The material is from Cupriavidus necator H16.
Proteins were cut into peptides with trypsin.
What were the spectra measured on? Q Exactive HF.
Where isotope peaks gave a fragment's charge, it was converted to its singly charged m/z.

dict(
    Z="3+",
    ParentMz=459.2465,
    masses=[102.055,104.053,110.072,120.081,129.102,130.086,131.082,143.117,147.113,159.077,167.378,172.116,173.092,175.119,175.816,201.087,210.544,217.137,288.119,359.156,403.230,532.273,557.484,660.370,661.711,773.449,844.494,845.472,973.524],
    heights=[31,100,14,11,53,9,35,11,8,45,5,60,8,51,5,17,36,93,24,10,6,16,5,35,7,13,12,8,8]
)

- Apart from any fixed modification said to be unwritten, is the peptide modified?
  No modification to report.

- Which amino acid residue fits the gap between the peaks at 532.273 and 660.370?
  The interval measures 128.097 and matches lysine (K), residue mass 128.095.

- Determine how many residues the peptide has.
  It contains 12 residues.

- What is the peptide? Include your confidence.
  1. MLSAEALKEIDR | very strong

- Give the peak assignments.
  imm(M) (104.053); a2 (217.137); y1 (175.119); internal SA (159.077); y5 (660.370); internal SA-CO (131.082); imm(E) (102.055); internal SAE (288.119); internal AE (201.087); y4 (532.273); y6 (773.449); y7 (844.494); internal SAEA (359.156); y8 (973.524); internal AE-CO (173.092); y3 (403.230)